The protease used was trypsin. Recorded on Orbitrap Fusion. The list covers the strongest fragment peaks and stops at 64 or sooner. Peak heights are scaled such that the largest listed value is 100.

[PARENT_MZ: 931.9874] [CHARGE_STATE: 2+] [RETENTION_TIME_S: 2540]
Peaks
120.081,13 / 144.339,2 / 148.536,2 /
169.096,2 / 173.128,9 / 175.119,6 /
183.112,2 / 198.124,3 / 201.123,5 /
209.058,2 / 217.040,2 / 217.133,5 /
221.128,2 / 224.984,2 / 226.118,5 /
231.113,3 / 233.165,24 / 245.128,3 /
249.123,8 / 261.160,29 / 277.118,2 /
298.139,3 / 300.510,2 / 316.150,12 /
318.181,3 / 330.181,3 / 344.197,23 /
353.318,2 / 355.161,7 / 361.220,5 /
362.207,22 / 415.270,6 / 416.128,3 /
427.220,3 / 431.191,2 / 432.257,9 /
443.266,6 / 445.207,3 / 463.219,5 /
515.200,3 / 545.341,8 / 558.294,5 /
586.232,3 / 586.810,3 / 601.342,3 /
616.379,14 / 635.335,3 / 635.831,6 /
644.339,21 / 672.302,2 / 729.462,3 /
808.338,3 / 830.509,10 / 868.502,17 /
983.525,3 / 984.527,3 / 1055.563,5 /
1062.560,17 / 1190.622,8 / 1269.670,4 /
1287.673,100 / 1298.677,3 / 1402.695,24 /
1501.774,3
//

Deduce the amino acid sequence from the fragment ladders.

Precursor (2+) at m/z 931.9874: neutral mass 1861.960 Da.

y series from the C-terminal end, starting value H2O + H+ (19.018):
y1 175.119: +156.101 = R
y3 361.220: +186.101 = perhaps S + V (order unknown)
y4 432.257: +71.037 = A
y5 545.341: +113.084 = L/I
y6 616.379: +71.038 = A
y7 729.462: +113.083 = L/I
y8 830.509: +101.047 = T
y ion 1062.560: +232.051 = a gap, left open
y ion 1190.622: +128.062 = Q
y ion 1287.673: +97.051 = P
y ion 1402.695: +115.022 = D
y ion 1501.774: +99.079 = V
Step from the last y ion to MH+: 361.19 = a gap, left open

The b ladder begins at 1.007 (a proton) and is read from the N-terminus:
b2 261.160: +260.153 = perhaps F + L/I (order unknown)
b3 362.207: +101.047 = T

From these steps alone: [260.153]TVDPQ[232.051]TLALA[186.101]R. L = Leu or Ile.

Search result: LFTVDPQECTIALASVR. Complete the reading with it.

The gap of 260.153 is LF, calculated 260.152.
The gap of 232.051 is EC, calculated 232.052.
The gap of 186.101 is SV, calculated 186.100.
The whole peptide comes to 1861.961 Da, against 1861.960 measured.

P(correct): 99%
Fragment annotation:
120.081 → imm F
173.128 → int TV-CO
175.119 → y1
183.112 → int TV-H2O
198.124 → int PQ-CO
201.123 → int TV
221.128 → int FT-CO
226.118 → int PQ
231.113 → int FT-H2O
233.165 → a2
249.123 → int FT
261.160 → b2
298.139 → int TVD-H2O
316.150 → int TVD
344.197 → b3-H2O
355.161 → int PQE
361.220 → y3
362.207 → b3
432.257 → y4
443.266 → b4-H2O
463.219 → int FTVD
545.341 → y5
558.294 → b5-H2O
586.810 → y11-H2O²⁺
616.379 → y6
635.335 → y12-H2O²⁺
635.831 → y12-NH3²⁺
644.339 → y12²⁺
672.302 → int PQECTI
729.462 → y7
830.509 → y8
1062.560 → y10
1190.622 → y11
1269.670 → y12-H2O
1287.673 → y12
1402.695 → y13
1501.774 → y14